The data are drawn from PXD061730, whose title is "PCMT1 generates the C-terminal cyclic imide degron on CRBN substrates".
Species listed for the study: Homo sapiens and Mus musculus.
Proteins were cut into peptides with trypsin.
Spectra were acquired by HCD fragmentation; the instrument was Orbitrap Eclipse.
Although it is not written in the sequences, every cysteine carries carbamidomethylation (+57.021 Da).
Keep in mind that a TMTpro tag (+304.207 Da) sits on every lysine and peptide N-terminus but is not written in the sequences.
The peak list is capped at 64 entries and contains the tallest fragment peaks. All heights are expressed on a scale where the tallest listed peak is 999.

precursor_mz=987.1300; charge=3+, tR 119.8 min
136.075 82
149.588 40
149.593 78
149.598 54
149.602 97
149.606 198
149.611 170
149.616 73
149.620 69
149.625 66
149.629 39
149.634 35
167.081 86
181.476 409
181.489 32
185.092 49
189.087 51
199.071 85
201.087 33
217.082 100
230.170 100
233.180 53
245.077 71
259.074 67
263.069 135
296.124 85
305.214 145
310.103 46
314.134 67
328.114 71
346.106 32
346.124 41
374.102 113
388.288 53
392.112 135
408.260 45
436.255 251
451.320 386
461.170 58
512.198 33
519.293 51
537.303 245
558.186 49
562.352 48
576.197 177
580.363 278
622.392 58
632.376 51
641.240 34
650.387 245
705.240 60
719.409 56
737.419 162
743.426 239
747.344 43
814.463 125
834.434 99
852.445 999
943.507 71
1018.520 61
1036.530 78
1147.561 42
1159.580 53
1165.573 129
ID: MTLSDPSEMDELM(ox)SEEAYEK
Confidence: 70%
Could also be: MTLSDPSEM(ox)DELMSEEAYEK (prob. 25%)
Measured neutral mass: 2958.368 Da
Peak labels (top candidate):
136.075	immonium Y
167.081	internal PS-H2O
185.092	internal PS
189.087	internal SE-CO
199.071	internal SE-H2O
201.087	internal EA
217.082	internal SE
245.077	internal DE
296.124	internal PSE-H2O
305.214	whole tag
314.134	internal PSE
328.114	internal SEE-H2O
346.124	internal SEE
408.260	a1
436.255	b1
451.320	y1
519.293	b2-H2O
537.303	b2
562.352	y2-H2O
580.363	y2
622.392	a3
632.376	b3-H2O
650.387	b3
719.409	b4-H2O
737.419	b4
743.426	y3
814.463	y4
834.434	b5-H2O
852.445	b5
943.507	y5
1018.520	b7-H2O
1036.530	b7
1147.561	b8-H2O
1159.580	y7
1165.573	b8